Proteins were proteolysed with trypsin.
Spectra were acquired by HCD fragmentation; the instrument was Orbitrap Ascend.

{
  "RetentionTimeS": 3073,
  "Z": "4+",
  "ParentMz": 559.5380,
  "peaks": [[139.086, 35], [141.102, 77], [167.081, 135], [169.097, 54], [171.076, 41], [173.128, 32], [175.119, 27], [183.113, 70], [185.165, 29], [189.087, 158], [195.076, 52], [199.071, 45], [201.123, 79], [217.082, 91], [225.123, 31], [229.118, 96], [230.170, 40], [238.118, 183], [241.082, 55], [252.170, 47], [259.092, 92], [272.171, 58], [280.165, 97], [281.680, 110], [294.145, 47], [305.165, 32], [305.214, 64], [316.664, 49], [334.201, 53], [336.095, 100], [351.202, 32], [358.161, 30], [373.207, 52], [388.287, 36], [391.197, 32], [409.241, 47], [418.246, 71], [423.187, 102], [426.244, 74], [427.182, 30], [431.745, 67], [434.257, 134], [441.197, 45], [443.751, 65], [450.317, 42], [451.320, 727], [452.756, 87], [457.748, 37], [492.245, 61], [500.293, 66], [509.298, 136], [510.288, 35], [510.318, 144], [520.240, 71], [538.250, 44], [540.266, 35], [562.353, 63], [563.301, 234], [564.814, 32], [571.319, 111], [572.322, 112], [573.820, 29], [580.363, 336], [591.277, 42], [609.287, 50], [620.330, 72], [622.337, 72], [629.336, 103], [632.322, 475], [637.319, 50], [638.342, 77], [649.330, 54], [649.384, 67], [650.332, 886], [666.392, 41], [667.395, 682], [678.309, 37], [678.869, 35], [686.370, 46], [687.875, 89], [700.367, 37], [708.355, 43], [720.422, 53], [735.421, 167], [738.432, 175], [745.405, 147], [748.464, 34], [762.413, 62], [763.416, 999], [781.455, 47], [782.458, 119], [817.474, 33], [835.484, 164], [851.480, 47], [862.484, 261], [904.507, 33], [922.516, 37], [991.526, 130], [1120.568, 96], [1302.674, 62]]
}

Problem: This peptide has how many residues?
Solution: The peptide has 14 residues.

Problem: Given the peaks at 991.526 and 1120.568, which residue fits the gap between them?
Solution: The difference is 129.042, which corresponds to glutamate (E), residue mass 129.043.

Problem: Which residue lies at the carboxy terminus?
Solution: The residue is lysine (K).

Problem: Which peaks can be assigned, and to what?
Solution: y1 +K[TMTpro] = 451.320; y2 +E = 580.363; y3 +S = 667.395; y3(2+) = 334.201; y4 +A = 738.432; y5 +P = 835.484; y5(2+) = 418.246; b1 +[TMTpro]-E = 434.257; b2 +E = 563.301; b3 +S = 650.332; b4 +L = 763.416; b5 +V = 862.484; b6 +E = 991.526; b7 +E = 1120.568; y2-H2O = 562.353; y2-H2O(2+) = 281.680; y3-H2O = 649.384; y4-H2O = 720.422; y5-H2O = 817.474; y5-H2O(2+) = 409.241; y6-H3PO4 = 904.507; y6-H3PO4(2+) = 452.756; y7-H3PO4(2+) = 509.298; y8-H3PO4(2+) = 573.820; y9-H3PO4(2+) = 638.342; y10-H3PO4(2+) = 687.875; b3-H2O = 632.322; b4-H2O = 745.405; b9-H3PO4 = 1302.674; a3 = 622.337; a4 = 735.421; int. PA-CO = 141.102; int. PA = 169.097; int. SL-CO = 173.128; int. SL-H2O = 183.113; int. ES-CO = 189.087; int. ES-H2O = 199.071; int. SL = 201.123; int. ES = 217.082; int. VE = 229.118; int. EE-H2O = 241.082; int. EE = 259.092; int. S[Phospho]PA = 336.095; int. VEE = 358.161; tag ion = 305.214

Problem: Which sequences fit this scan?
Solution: [TMTpro]-EESLVEELS[Phospho]PASEK[TMTpro]
Match confidence: firm

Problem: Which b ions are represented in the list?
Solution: b1, b2, b3, b4, b5, b6 and b7.

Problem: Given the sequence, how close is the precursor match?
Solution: With a calculated m/z of 559.5377, the error comes to +0.6 ppm.